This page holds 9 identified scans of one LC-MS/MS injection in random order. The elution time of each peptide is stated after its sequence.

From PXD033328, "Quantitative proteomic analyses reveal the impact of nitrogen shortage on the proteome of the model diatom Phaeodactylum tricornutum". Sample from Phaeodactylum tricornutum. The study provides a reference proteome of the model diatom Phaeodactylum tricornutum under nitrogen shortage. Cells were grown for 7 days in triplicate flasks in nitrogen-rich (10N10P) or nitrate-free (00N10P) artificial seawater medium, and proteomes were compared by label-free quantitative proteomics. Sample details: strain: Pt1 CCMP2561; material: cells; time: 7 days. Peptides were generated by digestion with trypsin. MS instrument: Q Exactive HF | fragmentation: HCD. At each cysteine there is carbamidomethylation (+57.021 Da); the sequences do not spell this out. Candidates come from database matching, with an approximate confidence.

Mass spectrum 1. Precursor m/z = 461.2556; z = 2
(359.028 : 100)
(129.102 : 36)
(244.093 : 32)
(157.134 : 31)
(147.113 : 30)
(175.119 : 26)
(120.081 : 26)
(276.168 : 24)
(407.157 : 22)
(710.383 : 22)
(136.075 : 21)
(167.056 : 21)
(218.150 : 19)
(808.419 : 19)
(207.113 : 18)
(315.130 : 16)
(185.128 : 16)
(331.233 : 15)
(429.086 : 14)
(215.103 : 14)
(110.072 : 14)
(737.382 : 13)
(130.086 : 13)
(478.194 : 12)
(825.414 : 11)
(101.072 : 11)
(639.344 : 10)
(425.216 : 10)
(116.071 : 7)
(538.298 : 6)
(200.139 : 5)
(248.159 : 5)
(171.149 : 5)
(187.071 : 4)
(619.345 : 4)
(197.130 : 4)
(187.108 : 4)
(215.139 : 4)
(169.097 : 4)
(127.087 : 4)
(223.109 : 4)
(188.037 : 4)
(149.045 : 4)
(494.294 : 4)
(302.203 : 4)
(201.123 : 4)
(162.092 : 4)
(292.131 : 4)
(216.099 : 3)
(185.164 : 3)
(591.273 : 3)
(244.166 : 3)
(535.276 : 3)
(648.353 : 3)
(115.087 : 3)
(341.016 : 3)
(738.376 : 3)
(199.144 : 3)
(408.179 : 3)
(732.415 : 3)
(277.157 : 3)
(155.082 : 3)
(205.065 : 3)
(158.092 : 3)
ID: IADQYLAK - secure
Ion assignments: {"Imm-Q": 101.07, "y(1)-H2O": 129.10, "y(1)-NH3": 130.09, "Imm-Y": 136.08, "y(1)": 147.11, "a(2)": 157.13, "b(2)": 185.13, "y(2)-H2O": 200.14, "y(2)-NH3": 201.12, "y(2)": 218.15, "int. ADQ": 315.13, "y(3)": 331.23, "int. DQY": 407.16, "int. ADQY": 478.19, "y(4)": 494.29, "b(5)": 591.27, "y(6)": 737.38, "y(7)": 808.42}
RT: 21.6 min

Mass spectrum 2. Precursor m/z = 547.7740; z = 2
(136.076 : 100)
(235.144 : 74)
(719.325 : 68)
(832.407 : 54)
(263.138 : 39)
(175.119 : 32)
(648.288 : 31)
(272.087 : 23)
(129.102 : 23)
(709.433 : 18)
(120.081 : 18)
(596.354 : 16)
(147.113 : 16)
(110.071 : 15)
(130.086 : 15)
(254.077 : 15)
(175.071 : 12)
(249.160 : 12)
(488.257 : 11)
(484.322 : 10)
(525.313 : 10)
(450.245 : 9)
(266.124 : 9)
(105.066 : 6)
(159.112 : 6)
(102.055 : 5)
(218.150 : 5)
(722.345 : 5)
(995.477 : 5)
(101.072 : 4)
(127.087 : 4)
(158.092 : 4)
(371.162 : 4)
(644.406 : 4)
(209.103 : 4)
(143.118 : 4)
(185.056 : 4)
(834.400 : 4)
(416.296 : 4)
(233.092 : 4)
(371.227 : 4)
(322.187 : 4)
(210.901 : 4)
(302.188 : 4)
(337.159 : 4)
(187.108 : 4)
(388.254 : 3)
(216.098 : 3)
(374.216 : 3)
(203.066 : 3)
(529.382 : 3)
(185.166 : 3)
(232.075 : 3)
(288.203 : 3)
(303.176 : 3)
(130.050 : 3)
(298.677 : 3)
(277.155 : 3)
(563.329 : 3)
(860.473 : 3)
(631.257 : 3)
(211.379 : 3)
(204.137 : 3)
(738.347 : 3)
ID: VYIACNAGAR - secure
Ion assignments: {"Imm-Y": 136.08, "y(1)-NH3": 158.09, "y(1)": 175.12, "int. AC": 232.08, "a(2)": 235.14, "int. YI-CO": 249.16, "b(2)": 263.14, "int. YI": 277.16, "y(3)": 303.18, "y(4)": 374.22, "y(5)": 488.26, "y(6)-NH3": 631.26, "y(6)": 648.29, "y(7)": 719.33, "y(8)": 832.41, "y(9)": 995.48}
RT: 17.1 min

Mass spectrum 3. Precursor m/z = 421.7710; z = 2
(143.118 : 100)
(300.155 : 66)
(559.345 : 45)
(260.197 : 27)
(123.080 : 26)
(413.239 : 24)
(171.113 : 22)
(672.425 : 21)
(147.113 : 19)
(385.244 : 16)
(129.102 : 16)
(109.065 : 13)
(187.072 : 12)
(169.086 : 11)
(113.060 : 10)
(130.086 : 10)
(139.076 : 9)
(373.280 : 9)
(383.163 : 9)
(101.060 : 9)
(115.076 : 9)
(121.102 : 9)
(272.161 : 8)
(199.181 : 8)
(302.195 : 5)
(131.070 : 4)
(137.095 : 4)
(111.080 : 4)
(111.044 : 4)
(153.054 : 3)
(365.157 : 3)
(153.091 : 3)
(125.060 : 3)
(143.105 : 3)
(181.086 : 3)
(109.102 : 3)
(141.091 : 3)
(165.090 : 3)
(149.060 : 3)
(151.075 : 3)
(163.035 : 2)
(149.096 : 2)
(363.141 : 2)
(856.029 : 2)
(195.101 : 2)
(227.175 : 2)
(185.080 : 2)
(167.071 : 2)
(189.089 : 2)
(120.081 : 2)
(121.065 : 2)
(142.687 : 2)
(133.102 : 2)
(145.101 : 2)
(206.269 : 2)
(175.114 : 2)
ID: GLIGEIIK - secure
Ion assignments: {"y(1)-H2O": 129.10, "y(1)-NH3": 130.09, "a(2)": 143.12, "y(1)": 147.11, "b(2)": 171.11, "int. GE": 187.07, "int. LI-CO": 199.18, "int. LI": 227.18, "y(2)": 260.20, "int. IGE": 300.16, "y(3)": 373.28, "int. LIGE": 413.24, "y(5)": 559.35, "y(6)": 672.43}
RT: 64.1 min

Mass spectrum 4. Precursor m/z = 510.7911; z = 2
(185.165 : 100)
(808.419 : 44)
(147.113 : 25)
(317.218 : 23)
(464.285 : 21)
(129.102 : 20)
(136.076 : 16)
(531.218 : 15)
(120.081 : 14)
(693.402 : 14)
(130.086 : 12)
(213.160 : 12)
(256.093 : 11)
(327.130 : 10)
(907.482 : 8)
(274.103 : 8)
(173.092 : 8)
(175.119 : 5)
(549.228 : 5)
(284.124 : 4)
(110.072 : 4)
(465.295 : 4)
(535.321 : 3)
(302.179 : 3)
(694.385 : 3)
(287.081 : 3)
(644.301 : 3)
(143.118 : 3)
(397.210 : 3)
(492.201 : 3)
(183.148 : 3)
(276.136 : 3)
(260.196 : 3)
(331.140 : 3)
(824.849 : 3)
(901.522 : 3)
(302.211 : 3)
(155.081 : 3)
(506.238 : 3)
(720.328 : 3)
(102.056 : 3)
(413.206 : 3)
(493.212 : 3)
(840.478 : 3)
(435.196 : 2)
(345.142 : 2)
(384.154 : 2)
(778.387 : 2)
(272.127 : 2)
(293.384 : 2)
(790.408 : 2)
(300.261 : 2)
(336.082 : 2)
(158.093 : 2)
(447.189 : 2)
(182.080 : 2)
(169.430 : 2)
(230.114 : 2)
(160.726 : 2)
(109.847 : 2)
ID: LVDGTAFGIK - secure
Ion assignments: {"Imm-F": 120.08, "y(1)-H2O": 129.10, "y(1)-NH3": 130.09, "y(1)": 147.11, "int. TA-H2O": 155.08, "int. TA": 173.09, "a(2)": 185.17, "b(2)": 213.16, "int. GTA": 230.11, "int. DGT-H2O": 256.09, "y(2)": 260.20, "int. DGT": 274.10, "int. AFG": 276.14, "y(3)": 317.22, "int. DGTA": 345.14, "y(4)": 464.29, "y(5)": 535.32, "y(7)": 693.40, "y(8)-H2O": 790.41, "y(8)": 808.42, "y(9)": 907.48}
RT: 49.8 min

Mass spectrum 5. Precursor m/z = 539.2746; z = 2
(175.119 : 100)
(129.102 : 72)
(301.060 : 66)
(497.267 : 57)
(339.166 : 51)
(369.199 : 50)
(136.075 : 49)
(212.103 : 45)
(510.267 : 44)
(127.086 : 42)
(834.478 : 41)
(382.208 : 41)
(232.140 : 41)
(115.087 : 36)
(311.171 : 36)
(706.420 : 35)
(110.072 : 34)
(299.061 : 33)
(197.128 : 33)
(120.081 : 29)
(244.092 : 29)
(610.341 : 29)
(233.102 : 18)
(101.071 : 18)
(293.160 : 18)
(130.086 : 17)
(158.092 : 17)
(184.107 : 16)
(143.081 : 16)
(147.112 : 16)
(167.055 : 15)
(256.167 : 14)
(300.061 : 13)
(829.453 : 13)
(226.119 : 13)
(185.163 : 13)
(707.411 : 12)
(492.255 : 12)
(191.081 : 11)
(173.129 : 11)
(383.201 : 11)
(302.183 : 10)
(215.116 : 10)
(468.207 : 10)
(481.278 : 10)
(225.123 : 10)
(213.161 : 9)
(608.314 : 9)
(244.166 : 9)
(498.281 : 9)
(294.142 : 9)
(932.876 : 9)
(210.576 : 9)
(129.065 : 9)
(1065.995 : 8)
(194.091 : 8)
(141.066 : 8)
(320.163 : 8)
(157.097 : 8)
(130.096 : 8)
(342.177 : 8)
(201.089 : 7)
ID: (-17.03)-QLNELQHGR - secure
Ion assignments: {"Imm-Q": 101.07, "Imm-H": 110.07, "y(1)-NH3": 158.09, "y(1)": 175.12, "a(2)": 197.13, "y(2)-NH3": 215.12, "b(2)": 225.12, "y(2)": 232.14, "a(3)": 311.17, "b(3)": 339.17, "y(3)": 369.20, "b(4)": 468.21, "y(5)": 610.34}
RT: 28.2 min

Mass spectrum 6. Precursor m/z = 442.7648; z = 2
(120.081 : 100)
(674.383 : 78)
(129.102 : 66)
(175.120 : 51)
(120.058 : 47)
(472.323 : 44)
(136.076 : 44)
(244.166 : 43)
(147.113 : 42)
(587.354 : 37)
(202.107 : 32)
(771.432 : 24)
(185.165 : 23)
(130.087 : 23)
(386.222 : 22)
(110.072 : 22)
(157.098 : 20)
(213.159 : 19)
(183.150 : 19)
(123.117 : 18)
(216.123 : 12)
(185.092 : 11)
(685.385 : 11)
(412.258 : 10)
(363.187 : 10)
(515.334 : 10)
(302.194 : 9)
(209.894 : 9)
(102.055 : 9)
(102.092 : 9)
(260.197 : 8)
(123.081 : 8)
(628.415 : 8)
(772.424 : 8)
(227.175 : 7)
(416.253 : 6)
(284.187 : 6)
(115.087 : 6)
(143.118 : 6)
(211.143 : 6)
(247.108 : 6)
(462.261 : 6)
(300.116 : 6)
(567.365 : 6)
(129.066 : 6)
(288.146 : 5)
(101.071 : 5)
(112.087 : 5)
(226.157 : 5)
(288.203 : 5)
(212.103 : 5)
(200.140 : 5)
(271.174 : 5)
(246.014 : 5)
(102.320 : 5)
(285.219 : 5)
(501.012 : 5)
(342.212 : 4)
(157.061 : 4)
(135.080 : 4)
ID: LPSDLAIR - secure
Ion assignments: {"Imm-R-NH3": 112.09, "y(1)": 175.12, "a(2)": 183.15, "b(2)": 211.14, "y(2)-NH3": 271.17, "y(2)": 288.20, "y(3)-NH3": 342.21, "y(7)^2": 386.22, "y(4)": 472.32, "y(5)": 587.35, "y(6)": 674.38, "y(7)": 771.43}
RT: 39.2 min

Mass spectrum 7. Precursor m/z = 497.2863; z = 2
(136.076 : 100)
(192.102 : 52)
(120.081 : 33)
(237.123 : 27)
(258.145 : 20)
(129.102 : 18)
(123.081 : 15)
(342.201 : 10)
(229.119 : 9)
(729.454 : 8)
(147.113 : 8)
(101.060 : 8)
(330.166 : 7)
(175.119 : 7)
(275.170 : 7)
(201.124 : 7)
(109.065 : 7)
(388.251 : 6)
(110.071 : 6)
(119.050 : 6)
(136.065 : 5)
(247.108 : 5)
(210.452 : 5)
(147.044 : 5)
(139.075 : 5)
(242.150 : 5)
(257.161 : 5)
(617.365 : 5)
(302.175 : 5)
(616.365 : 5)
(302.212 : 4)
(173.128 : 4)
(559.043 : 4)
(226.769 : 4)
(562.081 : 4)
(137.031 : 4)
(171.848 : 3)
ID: YTLDILQK - secure
Ion assignments: {"y(1)-H2O": 129.10, "Imm-Y": 136.08, "y(1)": 147.11, "int. LD-CO": 201.12, "int. LD": 229.12, "a(2)": 237.12, "int. LQ": 242.15, "b(2)-H2O": 247.11, "y(2)-H2O": 257.16, "y(2)-NH3": 258.15, "y(2)": 275.17, "int. TLD": 330.17, "int. LDI": 342.20, "y(3)": 388.25, "y(5)": 616.37, "y(6)": 729.45}
RT: 59.8 min

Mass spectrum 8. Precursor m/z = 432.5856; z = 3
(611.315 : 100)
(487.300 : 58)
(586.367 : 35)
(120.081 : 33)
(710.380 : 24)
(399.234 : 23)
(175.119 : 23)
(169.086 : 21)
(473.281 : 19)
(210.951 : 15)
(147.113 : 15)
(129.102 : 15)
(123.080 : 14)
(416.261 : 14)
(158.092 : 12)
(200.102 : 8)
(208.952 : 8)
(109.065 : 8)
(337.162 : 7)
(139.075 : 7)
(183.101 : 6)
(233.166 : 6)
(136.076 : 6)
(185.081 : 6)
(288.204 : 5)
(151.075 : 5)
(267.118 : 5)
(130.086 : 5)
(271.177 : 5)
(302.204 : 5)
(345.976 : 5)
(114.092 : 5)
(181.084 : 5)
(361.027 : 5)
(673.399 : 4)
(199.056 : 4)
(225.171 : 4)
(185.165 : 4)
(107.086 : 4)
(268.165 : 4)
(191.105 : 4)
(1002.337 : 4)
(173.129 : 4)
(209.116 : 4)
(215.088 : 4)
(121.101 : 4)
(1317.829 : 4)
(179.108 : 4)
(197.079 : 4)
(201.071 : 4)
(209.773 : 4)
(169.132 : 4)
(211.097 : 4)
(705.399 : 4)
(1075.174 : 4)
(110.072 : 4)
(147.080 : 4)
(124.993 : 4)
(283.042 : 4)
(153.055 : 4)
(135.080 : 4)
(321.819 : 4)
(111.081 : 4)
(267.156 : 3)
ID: RLEPDVVAQLR - secure
Ion assignments: {"y(1)-NH3": 158.09, "y(1)": 175.12, "int. AQ": 200.10, "y(2)-NH3": 271.18, "y(2)": 288.20, "b(3)": 399.23, "y(3)": 416.26, "y(4)": 487.30, "y(5)": 586.37, "b(5)": 611.32, "b(6)": 710.38}
RT: 43.6 min

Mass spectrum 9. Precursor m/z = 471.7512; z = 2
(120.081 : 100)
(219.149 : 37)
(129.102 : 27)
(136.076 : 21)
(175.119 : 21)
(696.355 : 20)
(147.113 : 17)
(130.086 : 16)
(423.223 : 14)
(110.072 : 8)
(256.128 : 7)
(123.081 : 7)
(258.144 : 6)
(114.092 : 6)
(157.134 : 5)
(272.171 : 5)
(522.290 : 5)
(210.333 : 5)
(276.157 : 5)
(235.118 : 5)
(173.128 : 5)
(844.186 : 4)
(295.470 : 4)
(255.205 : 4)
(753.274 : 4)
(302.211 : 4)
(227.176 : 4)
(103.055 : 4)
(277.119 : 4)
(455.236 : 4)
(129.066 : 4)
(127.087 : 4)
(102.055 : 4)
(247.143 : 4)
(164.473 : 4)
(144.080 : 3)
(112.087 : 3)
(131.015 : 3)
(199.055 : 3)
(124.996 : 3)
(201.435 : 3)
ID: FVSSVFEK - secure
Ion assignments: {"Imm-E": 102.06, "Imm-F": 120.08, "y(1)-H2O": 129.10, "y(1)-NH3": 130.09, "y(1)": 147.11, "a(2)": 219.15, "b(2)": 247.14, "y(2)-H2O": 258.14, "y(2)": 276.16, "int. FE": 277.12, "y(3)": 423.22, "y(4)": 522.29, "y(6)": 696.36}
RT: 39.5 min